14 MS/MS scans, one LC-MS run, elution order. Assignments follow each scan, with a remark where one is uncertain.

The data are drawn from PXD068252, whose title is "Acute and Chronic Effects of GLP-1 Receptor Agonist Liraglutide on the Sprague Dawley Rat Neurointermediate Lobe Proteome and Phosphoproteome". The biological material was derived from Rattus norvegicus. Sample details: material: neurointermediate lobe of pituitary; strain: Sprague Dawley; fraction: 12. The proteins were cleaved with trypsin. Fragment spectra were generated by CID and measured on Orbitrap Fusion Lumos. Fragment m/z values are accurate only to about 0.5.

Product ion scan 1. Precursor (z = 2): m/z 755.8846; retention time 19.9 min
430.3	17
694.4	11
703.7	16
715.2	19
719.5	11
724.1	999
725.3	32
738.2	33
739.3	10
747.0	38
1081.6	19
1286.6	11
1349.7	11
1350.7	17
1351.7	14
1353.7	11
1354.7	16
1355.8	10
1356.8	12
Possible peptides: {"(tmtpro)-GASQAGM(ox)SAPGTR": 0.60, "another sequence or form": 0.40}
Ion assignments:
430.3  y4
747.0  prec-H2O^2
1081.6  b9

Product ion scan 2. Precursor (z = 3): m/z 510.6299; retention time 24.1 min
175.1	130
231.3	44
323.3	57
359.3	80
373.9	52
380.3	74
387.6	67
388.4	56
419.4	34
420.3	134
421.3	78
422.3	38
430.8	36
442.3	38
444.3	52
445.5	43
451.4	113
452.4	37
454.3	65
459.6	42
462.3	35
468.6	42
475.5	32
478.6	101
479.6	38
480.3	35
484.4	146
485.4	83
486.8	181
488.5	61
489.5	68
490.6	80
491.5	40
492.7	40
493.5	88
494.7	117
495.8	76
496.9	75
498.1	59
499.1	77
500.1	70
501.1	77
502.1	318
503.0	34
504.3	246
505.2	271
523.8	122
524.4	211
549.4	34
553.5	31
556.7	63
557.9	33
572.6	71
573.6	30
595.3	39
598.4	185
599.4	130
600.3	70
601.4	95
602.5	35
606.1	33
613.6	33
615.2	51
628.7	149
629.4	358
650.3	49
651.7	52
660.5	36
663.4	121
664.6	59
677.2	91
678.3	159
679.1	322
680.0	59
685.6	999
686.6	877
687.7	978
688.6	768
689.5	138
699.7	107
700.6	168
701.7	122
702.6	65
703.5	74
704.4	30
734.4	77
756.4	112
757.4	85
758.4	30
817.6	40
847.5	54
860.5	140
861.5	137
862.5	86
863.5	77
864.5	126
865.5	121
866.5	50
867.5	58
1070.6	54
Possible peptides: {"(tmtpro)-RPSEGSQPLVR": 0.90}
Modifications: a TMTpro tag on the N-terminus | Error: +2.1 ppm | Intensity explained: 8% | Bonds covered: 4 of 10
Ion assignments:
175.1  y1
484.4  y4
486.8  y9^2
523.8  b7^2
628.7  b9^2
678.3  b10^2
756.4  y7 or b4-H2O

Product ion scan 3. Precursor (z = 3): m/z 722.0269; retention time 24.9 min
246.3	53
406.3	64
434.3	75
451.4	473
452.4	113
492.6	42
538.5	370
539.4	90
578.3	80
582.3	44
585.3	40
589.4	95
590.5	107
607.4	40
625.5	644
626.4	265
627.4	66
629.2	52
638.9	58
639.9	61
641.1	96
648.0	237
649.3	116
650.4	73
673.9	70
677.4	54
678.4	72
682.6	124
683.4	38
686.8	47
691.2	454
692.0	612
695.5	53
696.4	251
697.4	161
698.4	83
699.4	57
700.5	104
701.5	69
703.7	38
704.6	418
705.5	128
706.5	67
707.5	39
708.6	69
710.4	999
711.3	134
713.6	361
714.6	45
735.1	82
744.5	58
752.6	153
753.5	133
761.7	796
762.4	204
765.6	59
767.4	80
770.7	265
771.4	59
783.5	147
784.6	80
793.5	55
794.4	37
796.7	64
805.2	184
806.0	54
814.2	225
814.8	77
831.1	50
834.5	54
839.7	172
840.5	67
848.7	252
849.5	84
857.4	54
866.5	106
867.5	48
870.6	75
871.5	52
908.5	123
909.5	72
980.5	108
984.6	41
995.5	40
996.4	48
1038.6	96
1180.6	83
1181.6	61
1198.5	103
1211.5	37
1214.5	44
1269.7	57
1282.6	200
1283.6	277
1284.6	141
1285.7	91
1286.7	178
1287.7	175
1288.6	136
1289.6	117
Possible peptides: {"(tmtpro)-EGSAGSDSGQNSSASSK(tmtpro)": 0.99}
Modifications: a TMTpro tag on the N-terminus and a TMTpro tag on K17 | Error: +2.4 ppm | Intensity explained: 43% | Bonds covered: 12 of 16
Ion assignments:
406.3  a1
434.3  b1
451.4  y1
452.4  y1 isotope
538.5  y2
539.4  y2 isotope
578.3  b3
585.3  y9^2
607.4  y3-H2O
625.5  y3
626.4  y3 isotope
648.0  b11^2
682.6  b12-H2O^2
691.2  b12^2
696.4  y4
735.1  b13^2
761.7  b14-H2O^2
770.7  b14^2
783.5  y5
784.6  y5 isotope
793.5  b6
805.2  b15-H2O^2
814.2  b15^2
848.7  b16-H2O^2
870.6  y6
871.5  y6 isotope
908.5  b7
909.5  b7 isotope
984.6  y7
995.5  b8
1180.6  b10
1181.6  b10 isotope

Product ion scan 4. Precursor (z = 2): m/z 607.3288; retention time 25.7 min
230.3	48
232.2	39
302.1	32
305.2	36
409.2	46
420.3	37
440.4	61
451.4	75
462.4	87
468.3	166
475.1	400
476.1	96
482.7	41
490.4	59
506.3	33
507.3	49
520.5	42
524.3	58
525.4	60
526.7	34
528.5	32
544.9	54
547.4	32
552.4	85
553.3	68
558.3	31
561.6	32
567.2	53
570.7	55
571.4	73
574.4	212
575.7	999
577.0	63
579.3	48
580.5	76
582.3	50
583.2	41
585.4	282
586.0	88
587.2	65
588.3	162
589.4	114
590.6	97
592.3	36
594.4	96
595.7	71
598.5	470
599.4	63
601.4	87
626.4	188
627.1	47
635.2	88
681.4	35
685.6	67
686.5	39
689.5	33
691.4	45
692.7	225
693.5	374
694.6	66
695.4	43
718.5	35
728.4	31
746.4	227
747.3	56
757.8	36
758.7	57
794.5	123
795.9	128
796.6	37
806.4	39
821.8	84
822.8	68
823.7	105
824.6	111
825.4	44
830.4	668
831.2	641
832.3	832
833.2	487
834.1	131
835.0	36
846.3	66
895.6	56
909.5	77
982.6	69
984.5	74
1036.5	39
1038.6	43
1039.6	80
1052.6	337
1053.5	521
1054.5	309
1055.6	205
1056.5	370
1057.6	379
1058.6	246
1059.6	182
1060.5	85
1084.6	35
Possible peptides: {"(tmtpro)-YGTPATSGR": 0.90}
Modifications: a TMTpro tag on the N-terminus | Error: +0.6 ppm | Intensity explained: 14% | Bonds covered: 7 of 8
Ion assignments:
232.2  y2
302.1  y3-NH3
420.3  y4
440.4  a1
468.3  b1
507.3  b2-H2O
525.4  b2
588.3  y6
598.5  prec-H2O^2
626.4  b3
689.5  y7
728.4  y8-H2O
746.4  y8
747.3  y8 isotope
794.5  b5
895.6  b6
982.6  b7
1039.6  b8

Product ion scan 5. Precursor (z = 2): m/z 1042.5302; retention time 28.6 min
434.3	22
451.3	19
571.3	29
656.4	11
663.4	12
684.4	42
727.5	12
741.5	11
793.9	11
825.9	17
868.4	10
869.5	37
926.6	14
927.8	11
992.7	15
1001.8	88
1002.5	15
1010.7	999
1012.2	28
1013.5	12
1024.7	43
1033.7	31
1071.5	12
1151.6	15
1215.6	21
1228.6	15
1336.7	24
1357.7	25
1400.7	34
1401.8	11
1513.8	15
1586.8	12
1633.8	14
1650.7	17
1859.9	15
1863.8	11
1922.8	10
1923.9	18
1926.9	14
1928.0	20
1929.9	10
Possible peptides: {"(tmtpro)-EHLGQGSSQEM(ox)EK(tmtpro)": 0.99}
Modifications: a TMTpro tag on the N-terminus, oxidation on M11 and a TMTpro tag on K13 | Error: -2.0 ppm | Intensity explained: 16% | Bonds covered: 6 of 12
Ion assignments:
451.3  y1
571.3  b2
656.4  a3
684.4  b3
727.5  y3
741.5  b4
869.5  b5
1033.7  prec-H2O^2
1215.6  y8
1357.7  b10
1400.7  y10
1401.8  y10 isotope

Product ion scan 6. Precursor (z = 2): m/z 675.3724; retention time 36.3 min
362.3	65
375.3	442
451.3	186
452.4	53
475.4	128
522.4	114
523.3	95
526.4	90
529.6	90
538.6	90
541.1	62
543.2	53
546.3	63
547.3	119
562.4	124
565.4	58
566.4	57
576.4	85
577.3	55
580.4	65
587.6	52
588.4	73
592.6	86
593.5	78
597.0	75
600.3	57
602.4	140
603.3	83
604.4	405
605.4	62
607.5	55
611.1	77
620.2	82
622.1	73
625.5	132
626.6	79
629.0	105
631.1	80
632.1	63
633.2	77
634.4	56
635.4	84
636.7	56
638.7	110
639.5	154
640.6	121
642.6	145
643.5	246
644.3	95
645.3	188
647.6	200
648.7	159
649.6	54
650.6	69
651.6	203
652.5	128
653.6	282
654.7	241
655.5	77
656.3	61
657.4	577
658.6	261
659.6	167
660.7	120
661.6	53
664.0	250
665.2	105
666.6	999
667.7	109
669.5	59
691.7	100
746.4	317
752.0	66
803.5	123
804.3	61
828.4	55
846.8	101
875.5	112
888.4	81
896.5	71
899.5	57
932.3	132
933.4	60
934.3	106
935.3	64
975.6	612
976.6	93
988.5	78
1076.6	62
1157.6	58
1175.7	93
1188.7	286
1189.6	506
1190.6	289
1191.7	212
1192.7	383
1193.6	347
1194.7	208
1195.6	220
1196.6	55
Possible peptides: {"(tmtpro)-GLEAQGDTVR": 0.99}
Modifications: a TMTpro tag on the N-terminus | Error: +2.3 ppm | Intensity explained: 33% | Bonds covered: 7 of 9
Ion assignments:
362.3  b1
375.3  y3
475.4  b2
547.3  y5
576.4  a3
604.4  b3
605.4  b3 isotope
657.4  b4-H2O
658.6  b4-H2O isotope
666.6  prec-H2O^2
746.4  y7
803.5  b5
804.3  b5 isotope
875.5  y8
975.6  b7
976.6  b7 isotope
988.5  y9
1076.6  b8
1157.6  b9-H2O
1175.7  b9

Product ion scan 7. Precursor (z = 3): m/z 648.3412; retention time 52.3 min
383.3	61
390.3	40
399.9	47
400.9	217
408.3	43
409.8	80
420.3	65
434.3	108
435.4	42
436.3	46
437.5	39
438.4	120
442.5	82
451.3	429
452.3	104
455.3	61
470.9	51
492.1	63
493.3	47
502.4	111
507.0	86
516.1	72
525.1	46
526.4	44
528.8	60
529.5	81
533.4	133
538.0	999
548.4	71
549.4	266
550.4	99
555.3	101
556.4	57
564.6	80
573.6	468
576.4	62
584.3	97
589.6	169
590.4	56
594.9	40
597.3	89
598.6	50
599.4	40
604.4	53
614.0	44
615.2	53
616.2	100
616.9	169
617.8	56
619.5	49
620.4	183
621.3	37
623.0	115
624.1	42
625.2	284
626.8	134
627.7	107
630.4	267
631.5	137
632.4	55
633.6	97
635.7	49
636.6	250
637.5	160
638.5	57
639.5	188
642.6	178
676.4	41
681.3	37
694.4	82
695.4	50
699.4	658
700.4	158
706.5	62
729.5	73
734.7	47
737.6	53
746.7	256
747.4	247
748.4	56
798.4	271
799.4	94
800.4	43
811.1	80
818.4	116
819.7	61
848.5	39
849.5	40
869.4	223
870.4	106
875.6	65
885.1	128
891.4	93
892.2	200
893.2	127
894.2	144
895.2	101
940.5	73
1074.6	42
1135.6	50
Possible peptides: {"(tmtpro)-MLPTAGQAAVGSGDAHR": 0.99}
Modifications: a TMTpro tag on the N-terminus | Error: +0.1 ppm | Intensity explained: 35% | Bonds covered: 11 of 16
Ion assignments:
383.3  y3
408.3  a1
436.3  b1
538.0  b8^2
549.4  b2
550.4  b2 isotope
555.3  y5
573.6  b9^2
623.0  b10^2
699.4  y7
700.4  y7 isotope
729.5  b4-H2O
798.4  y8
799.4  y8 isotope
818.4  b5
869.4  y9
870.4  y9 isotope
875.6  b6
885.1  b16^2
940.5  y10
1074.6  b8

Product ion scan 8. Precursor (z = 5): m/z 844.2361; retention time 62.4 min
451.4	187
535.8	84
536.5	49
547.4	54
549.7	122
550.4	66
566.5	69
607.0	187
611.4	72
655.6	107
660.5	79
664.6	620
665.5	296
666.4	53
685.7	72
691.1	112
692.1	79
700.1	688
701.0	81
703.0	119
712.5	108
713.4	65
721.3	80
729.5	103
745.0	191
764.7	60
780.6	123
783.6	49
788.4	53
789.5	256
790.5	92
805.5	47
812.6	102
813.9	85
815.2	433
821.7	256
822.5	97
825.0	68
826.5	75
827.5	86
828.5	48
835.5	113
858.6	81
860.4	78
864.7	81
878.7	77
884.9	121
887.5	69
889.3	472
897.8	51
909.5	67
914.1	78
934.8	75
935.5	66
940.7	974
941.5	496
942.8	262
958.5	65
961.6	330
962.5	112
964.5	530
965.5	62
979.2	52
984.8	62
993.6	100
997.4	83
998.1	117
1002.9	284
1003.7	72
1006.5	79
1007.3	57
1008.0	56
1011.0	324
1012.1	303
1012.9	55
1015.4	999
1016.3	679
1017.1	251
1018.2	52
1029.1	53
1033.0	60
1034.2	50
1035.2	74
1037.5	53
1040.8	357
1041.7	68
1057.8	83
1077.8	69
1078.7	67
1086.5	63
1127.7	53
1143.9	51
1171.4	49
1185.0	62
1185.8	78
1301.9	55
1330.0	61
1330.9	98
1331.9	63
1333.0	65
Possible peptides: {"(tmtpro)-QNLEGDHNDAPMETEASK(tmtpro)NEGK(tmtpro)EDVDK(tmtpro)": 0.99}
Modifications: a TMTpro tag on the N-terminus, a TMTpro tag on K18, a TMTpro tag on K22 and a TMTpro tag on K27 | Error: +2.5 ppm | Intensity explained: 39% | Bonds covered: 14 of 26
Ion assignments:
451.4  y1
547.4  b2
566.5  y2
607.0  b8^2
660.5  b3
664.6  b9^2
665.5  y3
666.4  y3 isotope
700.1  b10^2 or y7^2
780.6  y4
789.5  b4
790.5  b4 isotope
813.9  b12^2
821.7  y9^2 or y14^3
864.7  y15^3
909.5  y5
940.7  y17^3 or b20^3
961.6  b6
962.5  b6 isotope
964.5  y18^3
993.6  b15^2
1002.9  y19^3
1040.8  y20^3

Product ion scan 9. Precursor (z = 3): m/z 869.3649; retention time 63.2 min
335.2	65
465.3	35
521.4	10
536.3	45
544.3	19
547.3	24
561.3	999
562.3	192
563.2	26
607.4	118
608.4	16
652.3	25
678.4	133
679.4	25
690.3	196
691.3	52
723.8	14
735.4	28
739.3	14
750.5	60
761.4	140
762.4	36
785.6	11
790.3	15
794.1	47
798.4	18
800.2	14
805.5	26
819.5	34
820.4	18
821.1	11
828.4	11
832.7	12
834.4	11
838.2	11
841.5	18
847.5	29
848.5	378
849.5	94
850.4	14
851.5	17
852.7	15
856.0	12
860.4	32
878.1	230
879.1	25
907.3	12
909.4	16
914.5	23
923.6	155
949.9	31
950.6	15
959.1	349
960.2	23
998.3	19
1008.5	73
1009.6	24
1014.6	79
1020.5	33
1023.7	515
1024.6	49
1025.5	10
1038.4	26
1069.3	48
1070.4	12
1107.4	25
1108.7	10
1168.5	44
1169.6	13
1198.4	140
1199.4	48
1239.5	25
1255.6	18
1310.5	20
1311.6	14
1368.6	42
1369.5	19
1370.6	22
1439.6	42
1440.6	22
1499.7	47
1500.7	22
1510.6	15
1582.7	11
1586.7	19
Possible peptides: {"(tmtpro)-C(cam)AAAGIC(cam)C(cam)SDESC(cam)VAEPEC(cam)R": 0.99}
Modifications: a TMTpro tag on the N-terminus, carbamidomethylation on C1, carbamidomethylation on C7, carbamidomethylation on C8, carbamidomethylation on C13 and carbamidomethylation on C19 | Error: +2.6 ppm | Intensity explained: 75% | Bonds covered: 16 of 19
Ion assignments:
335.2  y2
465.3  b1
536.3  b2
561.3  y4
562.3  y4 isotope
607.4  b3
608.4  b3 isotope
678.4  b4
679.4  b4 isotope
690.3  y5
691.3  y5 isotope
735.4  b5
750.5  b11^2
761.4  y6
762.4  y6 isotope
794.1  b12^2
848.5  b6
849.5  b6 isotope
860.4  y7
914.5  b14-H2O^2
923.6  b14^2
959.1  b15^2
1008.5  b7
1009.6  b7 isotope
1014.6  b16-H2O^2
1020.5  y8
1023.7  b16^2
1107.4  y9
1168.5  b8
1169.6  b8 isotope
1370.6  b10
1499.7  b11
1500.7  b11 isotope
1586.7  b12

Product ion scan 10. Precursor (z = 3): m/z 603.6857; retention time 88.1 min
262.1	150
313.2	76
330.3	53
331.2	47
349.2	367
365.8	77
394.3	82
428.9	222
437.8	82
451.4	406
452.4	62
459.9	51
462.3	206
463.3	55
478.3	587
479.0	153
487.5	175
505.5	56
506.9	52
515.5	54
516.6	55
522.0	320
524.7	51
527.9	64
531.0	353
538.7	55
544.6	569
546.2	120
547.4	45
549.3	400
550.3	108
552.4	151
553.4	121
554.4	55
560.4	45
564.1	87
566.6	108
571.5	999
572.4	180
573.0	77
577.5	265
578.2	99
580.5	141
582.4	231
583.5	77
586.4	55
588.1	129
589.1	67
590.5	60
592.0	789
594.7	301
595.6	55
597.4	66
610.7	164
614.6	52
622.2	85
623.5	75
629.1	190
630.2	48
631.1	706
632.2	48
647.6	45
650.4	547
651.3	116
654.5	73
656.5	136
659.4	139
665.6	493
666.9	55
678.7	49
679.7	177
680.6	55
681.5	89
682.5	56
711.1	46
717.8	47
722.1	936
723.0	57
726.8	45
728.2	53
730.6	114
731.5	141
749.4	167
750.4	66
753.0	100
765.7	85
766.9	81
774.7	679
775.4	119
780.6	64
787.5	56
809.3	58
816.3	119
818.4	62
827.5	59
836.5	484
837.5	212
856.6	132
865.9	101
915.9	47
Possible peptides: {"(tmtpro)-QLLAGSVSVTSLSSR": 0.99}
Modifications: a TMTpro tag on the N-terminus | Error: +1.4 ppm | Intensity explained: 52% | Bonds covered: 10 of 14
Ion assignments:
262.1  y2
349.2  y3
462.3  y4
463.3  y4 isotope
478.3  b7-H2O^2
487.5  b7^2
522.0  b8-H2O^2
531.0  b8^2
549.3  y5
550.3  y5 isotope
571.5  b9-H2O^2
580.5  b9^2
631.1  b10^2
650.4  y6
651.3  y6 isotope
659.4  b3
665.6  b11-H2O^2
722.1  b12-H2O^2
730.6  b4
749.4  y7
750.4  y7 isotope
774.7  b13^2
787.5  b5
836.5  y8
837.5  y8 isotope
856.6  b6-H2O

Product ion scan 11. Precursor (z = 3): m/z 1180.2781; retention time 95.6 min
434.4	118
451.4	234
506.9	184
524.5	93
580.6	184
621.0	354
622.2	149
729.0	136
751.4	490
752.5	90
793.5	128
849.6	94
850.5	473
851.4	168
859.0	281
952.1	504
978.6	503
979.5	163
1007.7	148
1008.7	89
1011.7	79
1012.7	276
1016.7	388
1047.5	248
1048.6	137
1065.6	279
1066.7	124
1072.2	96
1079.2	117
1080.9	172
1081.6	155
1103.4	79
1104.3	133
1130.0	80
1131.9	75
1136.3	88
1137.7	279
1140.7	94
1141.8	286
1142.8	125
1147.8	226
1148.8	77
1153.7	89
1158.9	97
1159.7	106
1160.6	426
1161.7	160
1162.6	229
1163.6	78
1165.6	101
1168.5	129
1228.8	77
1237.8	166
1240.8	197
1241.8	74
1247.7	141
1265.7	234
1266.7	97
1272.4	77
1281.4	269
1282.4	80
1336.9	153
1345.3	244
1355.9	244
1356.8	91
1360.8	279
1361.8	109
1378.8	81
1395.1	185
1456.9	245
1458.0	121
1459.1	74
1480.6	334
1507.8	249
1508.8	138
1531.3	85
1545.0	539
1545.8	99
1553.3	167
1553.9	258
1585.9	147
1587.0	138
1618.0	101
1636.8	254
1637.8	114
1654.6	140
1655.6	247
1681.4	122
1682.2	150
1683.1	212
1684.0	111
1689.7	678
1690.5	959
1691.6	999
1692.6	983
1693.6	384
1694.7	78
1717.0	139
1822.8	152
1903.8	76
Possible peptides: {"(tmtpro)-ESTEVQSLSLEEGEMETDVEK(tmtpro)EK(tmtpro)": 0.99}
Modifications: a TMTpro tag on the N-terminus, a TMTpro tag on K21 and a TMTpro tag on K23 | Error: +1.7 ppm | Intensity explained: 57% | Bonds covered: 18 of 22
Ion assignments:
434.4  b1 or y1-NH3
451.4  y1
506.9  y3^2
621.0  y5^2
729.0  y7^2
751.4  b4
752.5  b4 isotope
793.5  y8^2
850.5  b5
851.4  b5 isotope
859.0  y9^2
952.1  y11^2
978.6  b6
979.5  b6 isotope
1012.7  y3
1016.7  y12^2
1047.5  b7-H2O
1048.6  b7-H2O isotope
1065.6  b7
1066.7  b7 isotope
1072.2  y13-H2O^2
1137.7  y14^2
1141.8  y4
1142.8  y4 isotope
1160.6  b8-H2O
1161.7  b8-H2O isotope
1228.8  y16-H2O^2
1237.8  y16^2
1240.8  y5
1241.8  y5 isotope
1247.7  b9-H2O
1265.7  b9
1266.7  b9 isotope
1272.4  y17-H2O^2
1281.4  y17^2
1345.3  y18^2
1355.9  y6
1356.8  y6 isotope
1360.8  b10-H2O
1378.8  b10
1395.1  y19^2
1456.9  y7
1458.0  y7 isotope
1480.6  b21^2
1507.8  b11
1508.8  b11 isotope
1545.0  b22^2
1553.3  y22^2
1585.9  y8
1587.0  y8 isotope
1636.8  b12
1637.8  b12 isotope
1717.0  y9
1822.8  b14

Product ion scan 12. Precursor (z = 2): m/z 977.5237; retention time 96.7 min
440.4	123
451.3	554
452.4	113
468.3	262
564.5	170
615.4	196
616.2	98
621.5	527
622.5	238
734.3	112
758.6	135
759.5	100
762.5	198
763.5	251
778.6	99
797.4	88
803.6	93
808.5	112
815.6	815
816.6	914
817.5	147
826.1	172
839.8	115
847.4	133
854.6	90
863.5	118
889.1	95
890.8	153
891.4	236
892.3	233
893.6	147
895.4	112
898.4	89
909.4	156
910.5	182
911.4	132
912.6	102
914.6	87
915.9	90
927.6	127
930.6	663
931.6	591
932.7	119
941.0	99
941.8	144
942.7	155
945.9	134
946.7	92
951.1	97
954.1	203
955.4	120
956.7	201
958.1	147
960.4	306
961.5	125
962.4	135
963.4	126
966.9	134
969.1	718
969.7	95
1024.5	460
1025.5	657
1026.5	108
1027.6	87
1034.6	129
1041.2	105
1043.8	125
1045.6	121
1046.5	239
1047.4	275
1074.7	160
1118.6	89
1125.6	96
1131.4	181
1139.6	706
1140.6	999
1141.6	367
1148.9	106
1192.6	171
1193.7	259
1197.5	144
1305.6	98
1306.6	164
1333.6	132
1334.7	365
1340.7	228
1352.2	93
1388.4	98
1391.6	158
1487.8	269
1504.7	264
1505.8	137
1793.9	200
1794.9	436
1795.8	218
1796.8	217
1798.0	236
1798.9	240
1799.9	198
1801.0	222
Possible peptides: {"(tmtpro)-YFFFDDGHGLK(tmtpro)": 0.99}
Modifications: a TMTpro tag on the N-terminus and a TMTpro tag on K11 | Error: +2.4 ppm | Intensity explained: 28% | Bonds covered: 10 of 10
Ion assignments:
440.4  a1
451.3  y1
452.4  y1 isotope
468.3  b1
564.5  y2
615.4  b2
616.2  b2 isotope
621.5  y3
622.5  y3 isotope
758.6  y4
762.5  b3
815.6  y5
891.4  b4-H2O
909.4  b4
930.6  y6
1024.5  b5
1045.6  y7
1139.6  b6
1192.6  y8
1333.6  b8

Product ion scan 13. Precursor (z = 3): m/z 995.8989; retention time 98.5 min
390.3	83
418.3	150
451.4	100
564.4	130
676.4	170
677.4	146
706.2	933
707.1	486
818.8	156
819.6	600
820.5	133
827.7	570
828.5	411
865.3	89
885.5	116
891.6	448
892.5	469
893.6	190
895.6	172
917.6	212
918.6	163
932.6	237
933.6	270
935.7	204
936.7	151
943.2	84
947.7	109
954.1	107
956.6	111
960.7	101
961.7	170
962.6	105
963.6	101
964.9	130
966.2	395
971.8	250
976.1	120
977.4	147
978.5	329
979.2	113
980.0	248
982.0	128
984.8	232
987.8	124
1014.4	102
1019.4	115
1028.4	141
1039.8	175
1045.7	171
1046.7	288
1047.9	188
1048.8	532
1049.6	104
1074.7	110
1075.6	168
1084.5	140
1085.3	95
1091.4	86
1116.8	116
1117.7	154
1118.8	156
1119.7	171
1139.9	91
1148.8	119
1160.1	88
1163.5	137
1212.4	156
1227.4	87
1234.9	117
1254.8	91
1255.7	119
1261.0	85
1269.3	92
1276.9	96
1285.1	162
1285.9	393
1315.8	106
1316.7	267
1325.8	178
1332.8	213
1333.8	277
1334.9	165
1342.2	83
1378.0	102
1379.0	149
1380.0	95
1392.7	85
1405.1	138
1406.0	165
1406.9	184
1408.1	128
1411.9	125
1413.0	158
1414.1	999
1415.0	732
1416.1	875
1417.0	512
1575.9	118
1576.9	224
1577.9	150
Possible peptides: {"(tmtpro)-ITTAQLLATDQDSK(tmtpro)PTELIYR": 0.99}
Modifications: a TMTpro tag on the N-terminus and a TMTpro tag on K14 | Error: +2.3 ppm | Intensity explained: 21% | Bonds covered: 10 of 20
Ion assignments:
390.3  a1
418.3  b1
451.4  y3
564.4  y4
676.4  y5-NH3
706.2  y9^2
819.6  b5
820.5  b5 isotope
827.7  y11^2
891.6  y7
932.6  b6
935.7  y13^2
1045.7  b7
1116.8  b8
1332.8  b10
1575.9  b12

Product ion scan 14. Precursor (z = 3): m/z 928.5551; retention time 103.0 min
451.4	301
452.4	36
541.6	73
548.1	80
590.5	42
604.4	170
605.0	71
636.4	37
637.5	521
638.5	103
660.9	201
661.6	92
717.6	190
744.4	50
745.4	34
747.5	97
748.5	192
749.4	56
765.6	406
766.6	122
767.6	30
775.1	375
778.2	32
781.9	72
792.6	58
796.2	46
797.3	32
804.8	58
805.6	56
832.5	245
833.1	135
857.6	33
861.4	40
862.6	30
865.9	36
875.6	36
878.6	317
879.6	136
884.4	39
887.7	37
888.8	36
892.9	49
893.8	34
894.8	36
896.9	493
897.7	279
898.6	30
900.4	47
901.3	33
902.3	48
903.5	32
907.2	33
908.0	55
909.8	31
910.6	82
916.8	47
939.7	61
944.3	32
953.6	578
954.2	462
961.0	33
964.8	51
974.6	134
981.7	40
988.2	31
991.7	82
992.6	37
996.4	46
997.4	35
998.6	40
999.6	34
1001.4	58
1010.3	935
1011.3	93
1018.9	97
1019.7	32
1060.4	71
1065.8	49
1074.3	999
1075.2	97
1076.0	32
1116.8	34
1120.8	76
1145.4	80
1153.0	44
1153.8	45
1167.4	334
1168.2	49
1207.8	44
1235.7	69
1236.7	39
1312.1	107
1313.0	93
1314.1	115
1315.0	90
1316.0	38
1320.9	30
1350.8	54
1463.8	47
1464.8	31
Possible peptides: {"(tmtpro)-K(tmtpro)QQTIILDDELIQWK(tmtpro)": 0.99}
Modifications: a TMTpro tag on the N-terminus, a TMTpro tag on K1 and a TMTpro tag on K15 | Error: +0.7 ppm | Intensity explained: 64% | Bonds covered: 10 of 14
Ion assignments:
451.4  y1
452.4  y1 isotope
604.4  b5^2
637.5  y2
638.5  y2 isotope
660.9  b6^2
717.6  b7^2
747.5  y3-H2O
748.5  y3-NH3
749.4  y3-NH3 isotope
765.6  y3
766.6  y3 isotope
775.1  b8^2
832.5  b9^2
878.6  y4
879.6  y4 isotope
896.9  b10^2
953.6  b11^2
974.6  y5-NH3
991.7  y5
992.6  y5 isotope
1010.3  b12^2
1074.3  b13^2
1120.8  y6
1167.4  b14^2
1207.8  b5
1235.7  y7
1236.7  y7 isotope
1320.9  b6
1350.8  y8
1463.8  y9
1464.8  y9 isotope